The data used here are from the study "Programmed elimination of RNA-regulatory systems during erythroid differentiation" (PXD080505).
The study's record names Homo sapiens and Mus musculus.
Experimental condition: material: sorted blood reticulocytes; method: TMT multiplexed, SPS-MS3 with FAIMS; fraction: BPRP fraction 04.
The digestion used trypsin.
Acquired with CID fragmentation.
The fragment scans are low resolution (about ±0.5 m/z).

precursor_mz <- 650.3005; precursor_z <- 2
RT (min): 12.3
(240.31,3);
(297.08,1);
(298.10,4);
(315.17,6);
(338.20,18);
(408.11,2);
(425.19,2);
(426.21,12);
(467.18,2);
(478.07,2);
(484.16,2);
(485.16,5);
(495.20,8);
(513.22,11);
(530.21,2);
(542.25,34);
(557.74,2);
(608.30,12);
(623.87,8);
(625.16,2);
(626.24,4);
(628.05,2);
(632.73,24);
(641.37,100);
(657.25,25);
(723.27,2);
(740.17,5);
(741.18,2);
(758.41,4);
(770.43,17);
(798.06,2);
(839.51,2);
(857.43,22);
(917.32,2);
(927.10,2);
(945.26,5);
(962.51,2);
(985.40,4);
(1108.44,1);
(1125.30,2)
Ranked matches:
  QGEQSLDGFYR, probability 99%
Chemical formula: C56H82N16O20; Monoisotopic mass: 1298.5891 Da; Mass error: -2.1 ppm; Matched intensity: 78%; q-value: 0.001; Measured neutral mass: 1298.586 Da; Residues the ladder does not order: Q1-E3, Y10-R11
What each peak is:
mz,ion
338.20,y2
485.16,y3
542.25,y4
657.25,y5
770.43,y6
857.43,y7
985.40,y8
315.17,b3
530.21,b5
758.41,b7
962.51,b9
298.10,b3-NH3
425.19,b4-H2O
426.21,b4-NH3
513.22,b5-NH3
625.16,b6-H2O
626.24,b6-NH3
740.17,b7-H2O
945.26,b9-NH3
641.37,precursor-H2O++